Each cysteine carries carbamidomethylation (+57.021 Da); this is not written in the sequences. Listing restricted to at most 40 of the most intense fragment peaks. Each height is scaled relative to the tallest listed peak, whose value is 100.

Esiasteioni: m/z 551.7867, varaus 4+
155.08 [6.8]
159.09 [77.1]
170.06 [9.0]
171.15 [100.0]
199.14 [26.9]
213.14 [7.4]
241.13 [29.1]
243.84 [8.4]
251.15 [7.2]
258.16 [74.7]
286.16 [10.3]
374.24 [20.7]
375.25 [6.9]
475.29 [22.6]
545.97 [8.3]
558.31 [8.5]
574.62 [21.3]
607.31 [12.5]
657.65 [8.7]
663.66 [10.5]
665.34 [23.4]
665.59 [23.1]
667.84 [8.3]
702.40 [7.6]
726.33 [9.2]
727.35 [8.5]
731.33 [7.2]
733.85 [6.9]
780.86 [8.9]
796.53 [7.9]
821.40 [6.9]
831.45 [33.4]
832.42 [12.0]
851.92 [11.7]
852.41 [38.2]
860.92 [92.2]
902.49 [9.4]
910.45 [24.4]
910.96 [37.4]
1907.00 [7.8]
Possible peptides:
- VVWVGTNNHGHTAEQVTGGIK	0.99
Formula: C96H150N30O30
Theoretical neutral mass: 2203.1134 Da
Precursor mass error: +1.9 ppm
Explained intensity: 70%
Bonds covered: 8 of 20
Species: Homo sapiens
Precursor neutral mass: 2203.118 Da
Fragment annotation: Imm-W at 159.09, a2 at 171.15, b2 at 199.14, internal VW-28 at 258.16, internal VW at 286.16, y4 at 374.24, y5 at 475.29, y18^3 at 607.31, y13^2 at 667.84, y8 at 831.45, y17-18^2 at 851.92, y17-17^2 at 852.41, y17^2 at 860.92, y9 at 902.49, y18^2 at 910.45, y18^2+i at 910.96

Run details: The sample comes from Homo sapiens. Experimental condition: strain: HCA2-hTert; material: primary fibroblasts; genotype: wild type; treatment: heavy SILAC labeling (13C6 Arg, 13C6 Lys); time: 4 days of labeling; medium: SILAC MEM with 15% dialyzed FBS; setting: confluent quiescent culture; fraction: 6. Precursor fragmentation: HCD.